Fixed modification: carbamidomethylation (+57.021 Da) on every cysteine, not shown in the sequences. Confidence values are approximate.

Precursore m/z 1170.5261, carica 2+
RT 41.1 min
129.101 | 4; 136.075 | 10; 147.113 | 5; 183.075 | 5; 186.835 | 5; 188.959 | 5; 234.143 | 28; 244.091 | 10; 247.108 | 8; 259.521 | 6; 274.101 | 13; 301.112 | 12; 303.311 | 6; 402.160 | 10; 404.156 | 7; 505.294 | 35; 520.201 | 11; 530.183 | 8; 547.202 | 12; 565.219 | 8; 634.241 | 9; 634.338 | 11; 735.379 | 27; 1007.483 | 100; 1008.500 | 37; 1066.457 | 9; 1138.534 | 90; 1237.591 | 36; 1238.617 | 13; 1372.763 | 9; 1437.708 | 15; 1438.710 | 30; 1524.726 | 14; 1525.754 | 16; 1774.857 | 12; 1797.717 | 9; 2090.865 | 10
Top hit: TGDQYSYSSLVMGSQTESALSK selected as M+1
Posterior probability: 90%
Modified residues: none
Chemical formula: C98H155N25O39S
Bond coverage: 13 of 21
Measured neutral mass: 2339.038 Da (M+1 peak)
Matched peaks:
| m/z | ion |
|---|---|
| 129.10 | y(1)-H2O |
| 136.08 | immonium Y |
| 147.11 | y(1) |
| 234.14 | y(2) |
| 244.09 | internal DQ |
| 274.10 | b(3) |
| 301.11 | internal GDQ |
| 402.16 | b(4) |
| 404.16 | internal MGSQ |
| 505.29 | y(5) |
| 547.20 | b(5)-H2O |
| 565.22 | b(5) |
| 634.24 | b(6)-H2O |
| 634.34 | y(6) |
| 735.38 | y(7) |
| 1007.48 | y(10) |
| 1138.53 | y(11) |
| 1237.59 | y(12) |
| 1437.71 | y(14) |
| 1438.71 | y(14)+i |
| 1524.73 | y(15) |
| 1774.86 | y(17) |

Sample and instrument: Organism of origin: Homo sapiens. Proteolysis: trypsin. Dissociation method: HCD.